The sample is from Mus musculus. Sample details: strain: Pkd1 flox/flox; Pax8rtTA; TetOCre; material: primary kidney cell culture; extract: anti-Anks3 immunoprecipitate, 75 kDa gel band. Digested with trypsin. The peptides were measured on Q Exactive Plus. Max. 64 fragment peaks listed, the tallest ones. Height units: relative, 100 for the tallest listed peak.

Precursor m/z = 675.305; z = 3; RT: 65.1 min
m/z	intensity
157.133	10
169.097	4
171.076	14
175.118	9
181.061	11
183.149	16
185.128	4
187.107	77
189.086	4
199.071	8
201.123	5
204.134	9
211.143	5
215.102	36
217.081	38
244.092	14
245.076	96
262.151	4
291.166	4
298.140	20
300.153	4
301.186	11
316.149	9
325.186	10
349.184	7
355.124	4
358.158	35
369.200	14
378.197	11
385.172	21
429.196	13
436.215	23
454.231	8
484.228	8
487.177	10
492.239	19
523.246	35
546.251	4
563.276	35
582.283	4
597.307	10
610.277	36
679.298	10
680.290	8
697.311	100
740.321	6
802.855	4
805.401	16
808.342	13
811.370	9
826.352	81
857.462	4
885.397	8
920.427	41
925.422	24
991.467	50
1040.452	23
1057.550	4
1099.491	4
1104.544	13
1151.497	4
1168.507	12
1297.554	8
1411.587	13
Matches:
#1 DVTSPINEQDVESSSSSSR - 99%
PTMs: none | Monoisotopic mass: 2022.8978 Da
Marked peaks:
- int. TS-18, 171.08
- y1, 175.12
- int. PI-28, 183.15
- a2, 187.11
- int. TS, 189.09
- int. ES-18, 199.07
- int. VT, 201.12
- int. PI, 211.14
- b2, 215.10
- int. ES, 217.08
- int. NE, 244.09
- y2, 262.15
- b3-18, 298.14
- b3, 316.15
- int. PIN, 325.19
- y3, 349.18
- b4-18, 385.17
- y4, 436.22
- int. PINE, 454.23
- int. NEQD, 487.18
- y5, 523.25
- y6, 610.28
- y7-18, 679.30
- y7-17, 680.29
- y7, 697.31
- y15-17(2+), 802.86
- y8-18, 808.34
- y15(2+), 811.37
- y8, 826.35
- y9, 925.42
- y10, 1040.45
- b10, 1099.49
- y11-17, 1151.50
- y11, 1168.51
- y12, 1297.55
- y13, 1411.59